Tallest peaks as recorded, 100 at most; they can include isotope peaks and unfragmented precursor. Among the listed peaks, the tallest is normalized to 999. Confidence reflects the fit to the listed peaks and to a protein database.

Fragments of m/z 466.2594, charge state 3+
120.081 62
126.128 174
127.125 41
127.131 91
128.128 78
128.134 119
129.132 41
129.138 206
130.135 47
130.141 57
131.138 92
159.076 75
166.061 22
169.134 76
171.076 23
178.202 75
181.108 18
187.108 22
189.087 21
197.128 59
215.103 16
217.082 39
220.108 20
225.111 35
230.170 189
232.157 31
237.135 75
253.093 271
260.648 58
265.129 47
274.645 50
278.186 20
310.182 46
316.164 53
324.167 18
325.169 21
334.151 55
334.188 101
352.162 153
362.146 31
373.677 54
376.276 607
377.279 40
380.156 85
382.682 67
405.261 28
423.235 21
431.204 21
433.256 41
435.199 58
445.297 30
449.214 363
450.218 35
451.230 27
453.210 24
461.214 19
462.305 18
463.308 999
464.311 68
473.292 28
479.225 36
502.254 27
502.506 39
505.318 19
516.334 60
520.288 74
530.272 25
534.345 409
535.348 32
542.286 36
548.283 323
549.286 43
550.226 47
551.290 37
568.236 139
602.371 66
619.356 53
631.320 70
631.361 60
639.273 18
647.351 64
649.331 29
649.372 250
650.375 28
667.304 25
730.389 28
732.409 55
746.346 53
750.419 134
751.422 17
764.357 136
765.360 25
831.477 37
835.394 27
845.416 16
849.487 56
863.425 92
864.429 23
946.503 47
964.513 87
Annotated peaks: y1 +K[TMT6plex] 376.276; y2 +S 463.308; y2^2+ 232.157; y3 +A 534.345; y4 +D 649.372; y5 +T 750.419; y6 +V 849.487; y7 +D 964.513; y8^2+ +H 551.290; b2 +VP 197.128; b4 +VH 433.256; b5 +D 548.283; b5^2+ 274.645; b6 +V 647.351; b8 +TD 863.425; y2-18 445.297; y3-18 516.334; y4-18 631.361; y5-18 732.409; y6-18 831.477; y7-18 946.503; y8-18^2+ 542.286; b3-18 278.186; b5-18 530.272; b7-18 730.389; b8-18 845.416; a2 169.134; a4 405.261; a5 520.288; a6 619.356; int(AS) 159.076; int(DV-28) 187.108; int(TD-28) 189.087; int(DV) 215.103; int(TD) 217.082; int(VH) 237.135; int(HD) 253.093; int(PVH) 334.188; int(VHD) 352.162; int(PVHD) 449.214; int(VHDV) 451.230; int(HDVT) 453.210; int(PVHDVT) 649.331; intact tag 230.170; reporter 126.128; reporter 127.125; reporter 127.131; reporter 128.128; reporter 128.134; reporter 129.132; reporter 129.138; reporter 130.135; reporter 130.141; reporter 131.138; y1 M+1 377.279; int(PVHD) M+1 450.218; y2 M+1 464.311; y3 M+1 535.348; b5 M+1 549.286; y4 M+1 650.375; y5 M+1 751.422; b8 M+1 864.429
Best match: VPVHDVTDASK[TMT6plex] (confidence 0.99)
Mods: a TMT 6/10/11-plex tag on K11
Elemental formula: C58[13C]4H102N15[15N]O20
Calculated monoisotopic mass: 1395.7561 Da
Matched intensity: 80%
Backbone bonds with an ion: 9 of 10
Organism: Mus musculus
Order not shown by the fragments: V1-P2

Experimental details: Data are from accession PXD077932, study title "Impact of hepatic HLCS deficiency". Taxonomy: Mus musculus. Sample details: run type: fraction series; material: liver; genotype: Hlcs floxed; time: 24 h fasted; tmt mix: eGFP-injected control and iCre-injected Hlcs liver knockout; fraction: 8. Digestion was done with trypsin. Tandem mass spectra were obtained on Orbitrap Fusion Lumos by means of HCD fragmentation.